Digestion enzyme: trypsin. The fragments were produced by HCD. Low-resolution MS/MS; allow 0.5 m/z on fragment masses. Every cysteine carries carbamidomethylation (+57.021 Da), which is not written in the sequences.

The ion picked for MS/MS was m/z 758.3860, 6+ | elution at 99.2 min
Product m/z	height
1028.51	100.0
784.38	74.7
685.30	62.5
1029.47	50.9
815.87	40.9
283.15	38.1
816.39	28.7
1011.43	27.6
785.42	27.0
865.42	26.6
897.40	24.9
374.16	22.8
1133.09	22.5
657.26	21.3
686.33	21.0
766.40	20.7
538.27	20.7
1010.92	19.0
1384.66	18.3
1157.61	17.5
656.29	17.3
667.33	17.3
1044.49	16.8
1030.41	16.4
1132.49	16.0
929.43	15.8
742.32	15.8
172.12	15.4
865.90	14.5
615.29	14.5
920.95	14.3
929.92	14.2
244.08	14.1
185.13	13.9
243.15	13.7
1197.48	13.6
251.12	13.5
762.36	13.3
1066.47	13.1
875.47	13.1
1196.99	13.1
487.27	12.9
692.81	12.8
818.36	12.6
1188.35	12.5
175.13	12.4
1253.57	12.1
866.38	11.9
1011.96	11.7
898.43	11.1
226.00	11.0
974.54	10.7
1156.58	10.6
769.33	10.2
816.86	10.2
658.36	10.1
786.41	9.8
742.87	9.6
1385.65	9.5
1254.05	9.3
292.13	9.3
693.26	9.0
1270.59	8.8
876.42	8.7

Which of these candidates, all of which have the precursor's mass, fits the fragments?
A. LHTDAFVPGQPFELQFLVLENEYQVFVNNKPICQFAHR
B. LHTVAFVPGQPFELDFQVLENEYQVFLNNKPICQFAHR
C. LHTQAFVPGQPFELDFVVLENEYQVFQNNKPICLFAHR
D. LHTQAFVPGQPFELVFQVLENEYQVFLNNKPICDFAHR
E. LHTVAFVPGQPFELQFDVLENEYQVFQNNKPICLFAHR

Candidate A. Matches among the b and y ions: 22 for A, 13 for B, 4 for C, 12 for D and 7 for E.

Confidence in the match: 99%
Marked peaks:
ion	m/z
y8+	1028.51
b7+	784.38
b6+	685.30
y8+ isotope	1029.47
y13++	815.87
b7+ isotope	785.42
y14++	865.42
b6+ isotope	686.33
b7-H2O+	766.40
b5+	538.27
y11+	1384.66
b6-H2O+	667.33
y15++	929.43
y12++	742.32
b2+	251.12
b10+	1066.47
y19++	1196.99
y11++	692.81
y6+	818.36
y1+	175.13
y20++ or y10-NH3+	1253.57
y9+	1156.58
y5+	658.36
y11+ isotope	1385.65
y10+	1270.59